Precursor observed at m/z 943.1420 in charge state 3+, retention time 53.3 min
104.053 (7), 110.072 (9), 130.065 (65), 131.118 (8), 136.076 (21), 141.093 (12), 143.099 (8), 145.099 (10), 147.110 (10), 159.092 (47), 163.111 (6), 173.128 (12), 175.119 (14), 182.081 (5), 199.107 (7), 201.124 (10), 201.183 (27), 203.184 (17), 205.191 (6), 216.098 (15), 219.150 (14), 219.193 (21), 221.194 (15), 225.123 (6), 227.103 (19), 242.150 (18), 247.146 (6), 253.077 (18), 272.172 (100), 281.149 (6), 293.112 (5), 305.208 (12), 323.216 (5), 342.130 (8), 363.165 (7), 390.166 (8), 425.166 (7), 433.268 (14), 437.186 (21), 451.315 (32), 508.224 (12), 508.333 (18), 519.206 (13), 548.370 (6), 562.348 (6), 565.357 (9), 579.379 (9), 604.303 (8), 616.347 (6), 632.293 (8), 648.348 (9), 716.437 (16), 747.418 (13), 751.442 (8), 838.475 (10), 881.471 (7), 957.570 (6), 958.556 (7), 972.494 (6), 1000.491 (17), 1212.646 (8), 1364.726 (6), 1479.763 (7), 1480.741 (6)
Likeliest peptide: IQTNFPEYELIDGYWEIHQK[iTRAQ8plex] (confidence 0.90)
Modified residues: an iTRAQ 8-plex tag on K20; Calculated monoisotopic mass: 2826.4172 Da; Protein's organism: Penaeus vannamei; Residues the ladder does not order: I1-Q2, T3-F5, P6-I11, G13-W15, E16-I17
Fragment matches:
159.092,immonium W
451.315,y1
136.076,immonium Y
242.150,b2
716.437,y3
519.206,PEYE internal
110.072,immonium H
579.379,y2
390.166,PEY internal
632.293,PEYEL internal
604.303,b5
958.556,y5
363.165,TNF internal
1479.763,y9
225.123,b2-NH3
1364.726,y8
562.348,y2-NH3

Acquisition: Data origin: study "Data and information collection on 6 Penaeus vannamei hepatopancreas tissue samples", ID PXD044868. Taxon: Penaeus vannamei. Sample details: material: hepatopancreas; treatment: white spot syndrome virus infection; time: 12 h post infection. enzyme=trypsin. Analysis was carried out on Q Exactive HF.